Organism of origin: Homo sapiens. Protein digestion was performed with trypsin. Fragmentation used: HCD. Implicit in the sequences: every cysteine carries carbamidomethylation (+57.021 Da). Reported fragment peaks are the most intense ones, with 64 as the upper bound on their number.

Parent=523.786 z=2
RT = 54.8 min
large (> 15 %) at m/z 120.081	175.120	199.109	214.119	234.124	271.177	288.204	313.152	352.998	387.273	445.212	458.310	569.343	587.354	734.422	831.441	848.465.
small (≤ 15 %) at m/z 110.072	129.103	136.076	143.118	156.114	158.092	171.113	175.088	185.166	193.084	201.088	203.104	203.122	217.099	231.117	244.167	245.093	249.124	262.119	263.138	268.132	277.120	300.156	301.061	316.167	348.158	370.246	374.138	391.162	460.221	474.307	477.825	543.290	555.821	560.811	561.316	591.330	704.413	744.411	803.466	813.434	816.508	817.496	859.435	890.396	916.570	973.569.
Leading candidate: [+42.0106]-GVNFEAVLR (99%)
Mods: acetylation on the N-terminus
Protein: Transmembrane and coiled-coil domain-containing protein 3 (TMCO3, Q6UWJ1)
Residues: 211-219
Organism: Homo sapiens
Observed mass: 1045.557 Da
Order not fixed by the main ion series: G1-V2
Identified fragments: {"immonium F": 120.081, "y1-NH3": 158.092, "a2": 171.113, "y1": 175.120, "b2": 199.109, "internal-EA": 201.088, "internal-VN": 214.119, "internal-NF-CO": 234.124, "internal-FE-CO": 249.124, "internal-NF": 262.119, "y2-NH3": 271.177, "internal-FE": 277.120, "y2": 288.204, "internal-EAV": 300.156, "b3": 313.152, "internal-FEA": 348.158, "y3-NH3": 370.246, "y3": 387.273, "internal-NFE": 391.162, "y4": 458.310, "b4": 460.221, "y5-H2O": 569.343, "y5": 587.354, "y6": 734.422, "y7-NH3": 831.441, "y7": 848.465}